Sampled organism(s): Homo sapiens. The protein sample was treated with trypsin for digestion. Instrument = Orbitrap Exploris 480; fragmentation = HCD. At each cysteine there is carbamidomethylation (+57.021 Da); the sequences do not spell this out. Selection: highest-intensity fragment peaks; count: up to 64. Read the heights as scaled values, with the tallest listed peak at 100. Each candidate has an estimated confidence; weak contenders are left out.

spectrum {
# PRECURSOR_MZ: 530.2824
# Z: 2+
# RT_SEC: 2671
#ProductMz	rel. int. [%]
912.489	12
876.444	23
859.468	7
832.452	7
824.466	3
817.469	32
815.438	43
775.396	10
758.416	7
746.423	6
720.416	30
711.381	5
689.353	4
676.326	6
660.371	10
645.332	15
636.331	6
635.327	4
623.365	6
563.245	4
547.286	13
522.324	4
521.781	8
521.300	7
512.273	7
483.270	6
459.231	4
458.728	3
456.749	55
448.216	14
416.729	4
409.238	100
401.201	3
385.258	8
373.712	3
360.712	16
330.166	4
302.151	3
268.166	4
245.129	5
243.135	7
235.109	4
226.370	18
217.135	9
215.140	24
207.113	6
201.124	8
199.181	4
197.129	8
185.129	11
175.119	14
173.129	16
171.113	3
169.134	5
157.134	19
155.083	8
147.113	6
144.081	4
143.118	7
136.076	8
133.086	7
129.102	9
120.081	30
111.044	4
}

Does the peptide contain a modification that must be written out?
None.

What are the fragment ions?
120.081 (F immonium) | 175.119 (y1) | 217.135 (a2) | 245.129 (b2) | 268.166 (internal-PGL) | 302.151 (b3) | 456.749 (y8++) | 645.332 (y5) | 758.416 (y6) | 815.438 (y7) | 912.489 (y8)

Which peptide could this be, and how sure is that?
FPGLNENLR (confidence 99%)
Probable second peptide in the scan: ALTDLVSEGR (2+), giving 185.129 (b2) | 401.201 (b4) | 448.216 (y4) | 547.286 (y5) | 660.371 (y6) | 775.396 (y7) | 876.444 (y8)